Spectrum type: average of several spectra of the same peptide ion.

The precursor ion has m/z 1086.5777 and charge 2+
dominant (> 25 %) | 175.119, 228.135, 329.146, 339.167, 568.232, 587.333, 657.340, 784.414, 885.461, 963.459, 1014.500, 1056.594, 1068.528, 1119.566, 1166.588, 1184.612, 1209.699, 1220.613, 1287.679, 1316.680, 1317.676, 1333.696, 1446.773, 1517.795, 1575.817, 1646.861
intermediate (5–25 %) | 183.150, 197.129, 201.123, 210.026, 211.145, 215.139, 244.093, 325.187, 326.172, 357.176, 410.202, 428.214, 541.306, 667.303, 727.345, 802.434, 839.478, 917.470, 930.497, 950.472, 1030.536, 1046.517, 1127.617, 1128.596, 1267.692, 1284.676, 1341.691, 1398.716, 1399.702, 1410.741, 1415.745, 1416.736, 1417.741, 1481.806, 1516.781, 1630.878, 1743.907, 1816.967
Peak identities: y9 = 963.459, y10 +R = 1119.566, y11 +T = 1220.613, y12 +I = 1333.696, y13 +L = 1446.773, y14 +E = 1575.817, y15 +A = 1646.861, y17 +GI = 1816.967, b3 +GAV = 228.135, b12 = 1209.699, y12-NH3 = 1316.680, b4-NH3 = 339.167, internal NVD = 329.146, y12-NH3 13C = 1317.676
ID: GAVQGIAELITRPGLMNVDFA
Conf.: 0.90
Lower-ranked matches: none
Elemental formula: C96H158N26O29S

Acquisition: The biological material was derived from Escherichia coli. Fragmentation | HCD.